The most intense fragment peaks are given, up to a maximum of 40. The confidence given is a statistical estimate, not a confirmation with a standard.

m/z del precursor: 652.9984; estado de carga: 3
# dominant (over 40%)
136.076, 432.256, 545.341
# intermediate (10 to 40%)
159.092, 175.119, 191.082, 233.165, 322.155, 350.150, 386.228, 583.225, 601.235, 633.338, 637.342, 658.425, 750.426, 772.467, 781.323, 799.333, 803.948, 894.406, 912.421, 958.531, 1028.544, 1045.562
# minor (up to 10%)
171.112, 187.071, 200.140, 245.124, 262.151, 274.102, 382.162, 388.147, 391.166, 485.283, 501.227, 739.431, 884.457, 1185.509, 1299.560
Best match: EGYHNPTISGENLIGLSR
Est. probability: 0.99
Modifications: none | Mass error: +1.7 ppm | Explained intensity: 71% | Bonds covered: 11 of 17 | Protein: General transcription factor 3C polypeptide 5 (Gtf3c5, Q8R2T8) | Neutral mass: 1955.973 Da
Labelled peaks: imm Y 136.076; int. IG 171.112; y1 175.119; b2 187.071; y2-NH3 245.124; y2 262.151; int. SGE 274.102; int. SGEN 388.147; b7-H2O^2 391.166; y4 432.256; y5 545.341; b5-H2O 583.225; b5 601.235; y6 658.425; y7 772.467; b7-H2O 781.323; b7 799.333; b8-H2O 894.406; b8 912.421; y9 958.531; y10-NH3 1028.544; y10 1045.562; b11 1185.509; b12 1299.560

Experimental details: Sample: Mus musculus. Sample details: material: nuclear extract; extract: GFP-trap immunoprecipitate. Peptides were generated by digestion with trypsin. Run on Q Exactive HF-X, fragmented with HCD.